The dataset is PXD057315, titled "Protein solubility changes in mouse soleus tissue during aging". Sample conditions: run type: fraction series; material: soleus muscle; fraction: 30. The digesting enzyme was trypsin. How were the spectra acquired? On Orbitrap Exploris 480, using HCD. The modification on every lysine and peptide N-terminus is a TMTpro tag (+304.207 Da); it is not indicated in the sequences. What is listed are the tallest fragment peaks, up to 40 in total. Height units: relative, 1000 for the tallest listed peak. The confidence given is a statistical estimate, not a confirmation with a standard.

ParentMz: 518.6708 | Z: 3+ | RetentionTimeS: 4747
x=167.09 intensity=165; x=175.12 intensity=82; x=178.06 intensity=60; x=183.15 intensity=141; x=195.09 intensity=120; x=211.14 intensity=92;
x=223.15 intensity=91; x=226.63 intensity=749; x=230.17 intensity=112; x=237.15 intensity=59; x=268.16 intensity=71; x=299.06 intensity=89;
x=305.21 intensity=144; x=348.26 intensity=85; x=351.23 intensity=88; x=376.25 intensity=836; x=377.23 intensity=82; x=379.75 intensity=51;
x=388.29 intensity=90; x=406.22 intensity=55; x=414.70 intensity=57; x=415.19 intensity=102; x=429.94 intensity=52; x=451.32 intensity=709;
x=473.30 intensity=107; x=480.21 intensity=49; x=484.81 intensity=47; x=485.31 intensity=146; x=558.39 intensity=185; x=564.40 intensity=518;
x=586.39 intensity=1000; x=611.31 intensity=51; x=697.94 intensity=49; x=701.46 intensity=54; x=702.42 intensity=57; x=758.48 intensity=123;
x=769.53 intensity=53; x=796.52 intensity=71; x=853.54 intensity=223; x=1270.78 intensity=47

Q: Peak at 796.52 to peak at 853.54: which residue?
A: The step is 57.02; glycine (G) has residue mass 57.02 and matches it.

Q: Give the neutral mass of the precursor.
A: 1552.991 Da, calculated as (m/z − 1.00728) × 3.

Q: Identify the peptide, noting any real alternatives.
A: APLPLGHIK
Conf.: secure

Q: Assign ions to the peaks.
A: 586.39 is b3, 376.25 is b1, 451.32 is y1, 564.40 is y2, 853.54 is b6, 558.39 is a3, 167.09 is int GH-CO, 305.21 is cleaved tag, 183.15 is int PL-CO, 758.48 is y4, 195.09 is int GH, 473.30 is b2, 211.14 is int PL, 351.23 is y3++, 348.26 is a1, 796.52 is b5, 268.16 is int PLG, 701.46 is y3, 379.75 is y4++, 484.81 is y6++

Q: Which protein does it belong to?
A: Leukotriene A-4 hydrolase (Lta4h, P24527), residues 511 to 519.

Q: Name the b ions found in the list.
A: b1, b2, b3, b5 and b6.

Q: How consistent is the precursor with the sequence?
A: The mass error is -2.9 ppm, as the calculated m/z is 518.6723.